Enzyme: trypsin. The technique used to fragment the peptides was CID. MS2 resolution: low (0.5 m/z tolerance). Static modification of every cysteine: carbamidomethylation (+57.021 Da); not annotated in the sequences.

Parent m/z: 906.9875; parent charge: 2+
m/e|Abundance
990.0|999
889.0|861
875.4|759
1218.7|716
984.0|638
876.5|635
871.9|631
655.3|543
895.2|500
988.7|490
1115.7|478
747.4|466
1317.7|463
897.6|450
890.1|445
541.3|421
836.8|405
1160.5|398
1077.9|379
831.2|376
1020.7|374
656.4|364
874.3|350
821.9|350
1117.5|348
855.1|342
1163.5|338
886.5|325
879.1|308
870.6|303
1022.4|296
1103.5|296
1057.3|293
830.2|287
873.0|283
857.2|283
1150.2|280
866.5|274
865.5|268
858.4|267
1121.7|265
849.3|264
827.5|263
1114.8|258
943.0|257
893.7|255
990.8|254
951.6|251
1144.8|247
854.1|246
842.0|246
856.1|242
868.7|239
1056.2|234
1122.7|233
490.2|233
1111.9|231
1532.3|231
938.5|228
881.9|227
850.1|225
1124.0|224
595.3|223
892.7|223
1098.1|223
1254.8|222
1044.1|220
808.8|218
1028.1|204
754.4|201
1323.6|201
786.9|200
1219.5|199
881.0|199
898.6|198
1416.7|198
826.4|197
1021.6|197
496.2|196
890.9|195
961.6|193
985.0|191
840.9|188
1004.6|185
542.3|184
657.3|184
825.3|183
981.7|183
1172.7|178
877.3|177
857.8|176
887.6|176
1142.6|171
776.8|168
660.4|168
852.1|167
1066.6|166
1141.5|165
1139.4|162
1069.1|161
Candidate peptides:
- VPAEVVTEIQSAVSDLR (0.99)
Theoretical neutral mass: 1811.9629 Da | Error: -1.3 ppm | Cleavages seen: 9 of 16 | Measured neutral mass: 1811.960 Da | Order not fixed by the main ion series: V1-E4, A12-V13, S14-R17
Peaks accounted for: 490.2 is y4, 496.2 is b5, 595.3 is b6, 660.4 is y6, 747.4 is y7, 858.4 is y8-NH3, 875.4 is y8, 938.5 is b9, 988.7 is y9, 1066.6 is b10, 1117.5 is y10, 1218.7 is y11, 1219.5 is y11 iso1, 1317.7 is y12, 1323.6 is b13, 1416.7 is y13